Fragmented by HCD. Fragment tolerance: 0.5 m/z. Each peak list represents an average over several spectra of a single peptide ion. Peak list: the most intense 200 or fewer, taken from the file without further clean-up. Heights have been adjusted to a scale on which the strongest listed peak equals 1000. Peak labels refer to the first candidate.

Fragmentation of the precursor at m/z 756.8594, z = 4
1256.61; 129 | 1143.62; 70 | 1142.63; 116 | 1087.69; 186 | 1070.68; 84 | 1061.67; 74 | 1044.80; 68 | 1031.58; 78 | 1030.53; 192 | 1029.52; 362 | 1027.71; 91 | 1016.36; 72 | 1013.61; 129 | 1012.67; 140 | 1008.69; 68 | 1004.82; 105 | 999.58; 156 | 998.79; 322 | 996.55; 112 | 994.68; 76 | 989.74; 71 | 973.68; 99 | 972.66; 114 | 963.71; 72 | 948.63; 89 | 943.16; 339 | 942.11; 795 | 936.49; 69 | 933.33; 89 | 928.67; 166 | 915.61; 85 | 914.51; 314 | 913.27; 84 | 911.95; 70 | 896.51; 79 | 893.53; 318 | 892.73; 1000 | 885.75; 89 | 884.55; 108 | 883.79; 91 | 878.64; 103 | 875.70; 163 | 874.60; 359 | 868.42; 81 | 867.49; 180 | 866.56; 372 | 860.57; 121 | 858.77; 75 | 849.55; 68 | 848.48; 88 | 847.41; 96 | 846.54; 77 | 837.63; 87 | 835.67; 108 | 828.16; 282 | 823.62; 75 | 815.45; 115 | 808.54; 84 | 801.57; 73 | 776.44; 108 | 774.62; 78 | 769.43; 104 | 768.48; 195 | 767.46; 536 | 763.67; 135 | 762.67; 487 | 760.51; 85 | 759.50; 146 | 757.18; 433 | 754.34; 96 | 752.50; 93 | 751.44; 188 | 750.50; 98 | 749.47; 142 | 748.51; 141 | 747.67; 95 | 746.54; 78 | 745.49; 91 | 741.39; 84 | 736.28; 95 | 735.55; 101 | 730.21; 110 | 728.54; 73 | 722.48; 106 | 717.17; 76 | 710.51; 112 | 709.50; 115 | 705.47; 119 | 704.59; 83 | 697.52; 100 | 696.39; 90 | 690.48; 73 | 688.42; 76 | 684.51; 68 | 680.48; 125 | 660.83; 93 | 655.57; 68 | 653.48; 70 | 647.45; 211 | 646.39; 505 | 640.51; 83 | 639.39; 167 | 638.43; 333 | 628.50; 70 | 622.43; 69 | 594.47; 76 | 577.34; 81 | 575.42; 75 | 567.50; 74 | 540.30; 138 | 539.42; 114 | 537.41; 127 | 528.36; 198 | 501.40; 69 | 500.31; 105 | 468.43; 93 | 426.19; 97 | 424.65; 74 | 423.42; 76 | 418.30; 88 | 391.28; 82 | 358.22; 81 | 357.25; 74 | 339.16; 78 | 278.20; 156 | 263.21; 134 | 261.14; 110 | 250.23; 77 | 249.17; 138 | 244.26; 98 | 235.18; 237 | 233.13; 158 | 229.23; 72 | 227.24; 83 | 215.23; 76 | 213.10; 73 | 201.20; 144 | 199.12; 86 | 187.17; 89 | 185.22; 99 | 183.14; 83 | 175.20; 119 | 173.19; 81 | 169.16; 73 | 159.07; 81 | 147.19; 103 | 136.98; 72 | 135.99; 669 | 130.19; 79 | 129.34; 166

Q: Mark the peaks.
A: y1 +R at 175.20, y3 +TF at 423.42, y4 +N at 537.41, y5 +T at 638.43, y6 +E at 767.46, y7 +V at 866.56, y8 +Y at 1029.52, y9 +L at 1142.63, y12^2 +MEV at 751.44, b2 +NY at 278.20, b3 +L at 391.28, b4 +H at 528.36, b7 +PDR at 896.51, b14^2 at 828.16, b15^2 +E at 892.73, b16^2 +V at 942.11, b17^2 +L at 998.79, y6-H2O at 749.47, b2-NH3 at 261.14, a4 at 500.31, b13^2 or y19^3 at 762.67, immonium Y at 135.99, y5+i at 639.39, y6+i at 768.48, y7+i at 867.49, y8+i at 1030.53, y9+i at 1143.62

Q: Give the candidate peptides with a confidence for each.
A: NYLHPDRPSEAQDMEVLYVETNTFR (confidence 99%)

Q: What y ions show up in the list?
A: y1, y3, y4, y5, y6, y7, y8, y9 and y12.

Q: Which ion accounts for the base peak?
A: m/z 892.73 is b15^2: the first 15 residues (NYLHPDRPSEAQDME), charge 2+.

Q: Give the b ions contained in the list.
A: b2, b3, b4, b7, b14, b15, b16 and b17.